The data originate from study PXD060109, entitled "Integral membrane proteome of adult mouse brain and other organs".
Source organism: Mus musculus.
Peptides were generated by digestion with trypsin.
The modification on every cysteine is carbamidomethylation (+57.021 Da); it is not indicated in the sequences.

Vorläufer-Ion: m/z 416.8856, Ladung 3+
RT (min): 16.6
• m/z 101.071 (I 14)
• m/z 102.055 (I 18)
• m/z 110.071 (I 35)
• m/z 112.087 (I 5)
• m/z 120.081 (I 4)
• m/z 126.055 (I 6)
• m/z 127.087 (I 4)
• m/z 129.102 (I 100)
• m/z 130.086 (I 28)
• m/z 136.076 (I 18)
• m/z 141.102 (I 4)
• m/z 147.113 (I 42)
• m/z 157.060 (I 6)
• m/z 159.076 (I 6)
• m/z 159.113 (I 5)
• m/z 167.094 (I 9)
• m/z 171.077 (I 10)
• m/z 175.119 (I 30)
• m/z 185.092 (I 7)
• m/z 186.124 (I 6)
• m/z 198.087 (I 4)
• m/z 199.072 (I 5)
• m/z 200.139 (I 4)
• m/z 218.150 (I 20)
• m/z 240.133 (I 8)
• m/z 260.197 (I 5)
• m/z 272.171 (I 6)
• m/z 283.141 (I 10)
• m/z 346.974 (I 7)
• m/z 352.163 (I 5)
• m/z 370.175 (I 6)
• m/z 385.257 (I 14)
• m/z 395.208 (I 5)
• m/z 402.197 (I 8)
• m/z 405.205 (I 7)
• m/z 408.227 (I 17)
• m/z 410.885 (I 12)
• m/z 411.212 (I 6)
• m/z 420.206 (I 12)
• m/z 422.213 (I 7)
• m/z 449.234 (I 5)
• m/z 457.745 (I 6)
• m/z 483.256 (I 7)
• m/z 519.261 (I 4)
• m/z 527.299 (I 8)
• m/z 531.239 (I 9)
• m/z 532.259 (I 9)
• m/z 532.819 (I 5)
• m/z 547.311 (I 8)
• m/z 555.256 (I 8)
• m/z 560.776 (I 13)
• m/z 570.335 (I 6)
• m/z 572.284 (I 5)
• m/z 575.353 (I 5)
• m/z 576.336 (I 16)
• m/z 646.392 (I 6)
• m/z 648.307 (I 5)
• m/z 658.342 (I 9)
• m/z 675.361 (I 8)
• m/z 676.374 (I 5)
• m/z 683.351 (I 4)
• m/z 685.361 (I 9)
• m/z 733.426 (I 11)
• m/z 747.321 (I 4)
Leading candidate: QSTEKQEGTLK
Estimated confidence: 90%
Modified residues: none; Mass error: -0.6 ppm; Explained intensity: 38%; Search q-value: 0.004; Species: Mus musculus; Neutral mass: 1247.635 Da; Order not shown by the fragments: Q1-K5, E7-T9
Fragment assignments: 101.071 a(1), 102.055 Imm-E, 129.102 y(1)-H2O, 130.086 y(1)-NH3, 147.113 y(1), 198.087 b(2)-H2O, 199.072 b(2)-NH3, 260.197 y(2), 410.885 precursor-H2O+++, 411.212 precursor-NH3+++, 457.745 y(8)-H2O++, 547.311 y(5), 658.342 y(6)-NH3, 675.361 y(6)